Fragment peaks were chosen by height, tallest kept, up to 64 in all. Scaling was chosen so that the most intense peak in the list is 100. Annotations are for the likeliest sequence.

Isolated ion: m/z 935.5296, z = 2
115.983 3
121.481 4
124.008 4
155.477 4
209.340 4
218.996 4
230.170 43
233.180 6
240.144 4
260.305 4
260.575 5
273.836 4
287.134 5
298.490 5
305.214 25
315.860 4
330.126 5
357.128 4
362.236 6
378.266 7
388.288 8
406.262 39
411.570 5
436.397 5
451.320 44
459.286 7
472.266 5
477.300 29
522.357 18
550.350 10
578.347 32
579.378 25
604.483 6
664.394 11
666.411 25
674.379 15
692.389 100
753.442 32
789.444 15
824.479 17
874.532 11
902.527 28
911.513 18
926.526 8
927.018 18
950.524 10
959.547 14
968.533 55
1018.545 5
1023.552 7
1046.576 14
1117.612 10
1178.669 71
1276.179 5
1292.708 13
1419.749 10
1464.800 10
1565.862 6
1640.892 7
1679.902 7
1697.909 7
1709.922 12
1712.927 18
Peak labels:
451.320: y1 +K[+304.2071]
522.357: y2 +A
579.378: y3 +G
666.411: y4 +S
753.442: y5 +S
824.479: y6 +A
911.513: y7 +S
968.533: y8 +G
1178.669: y10 +PI
1292.708: y11 +N
1464.800: y13 +AT
406.262: b1 +[+304.2071]-T
477.300: b2 +A
578.347: b3 +T
692.389: b4 +N
789.444: b5 +P
902.527: b6 +I
959.547: b7 +G
1046.576: b8 +S
1117.612: b9 +A
1419.749: b13
950.524: y8-H2O
459.286: b2-H2O
674.379: b4-H2O
378.266: a1
550.350: a3
664.394: a4
874.532: a6
926.526: precursor-H2O(2+)
927.018: precursor-NH3(2+)
287.134: internal ATN
305.214: intact tag
Suggested sequence: [+304.2071]-TATNPIGSASSGAK[+304.2071]
Estimated probability: 0.99
Modified residues: a TMTpro tag on the N-terminus and a TMTpro tag on K14
Elemental formula: C67[13C]14H138N18[15N]4O27
Theoretical neutral mass: 1869.0453 Da
Precursor mass error: -0.3 ppm
Measured neutral mass: 1869.045 Da
Termini: one end was not made by the enzyme
Order not shown by the fragments: none

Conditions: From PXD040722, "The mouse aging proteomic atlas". The sample material stems from Mus musculus. The sample: strain: C57BL/6J; genotype: wild type; mixed in run: ages 6, 15, 24 and 30 months. Digestion protease: trypsin. MS instrument: Orbitrap Fusion Lumos.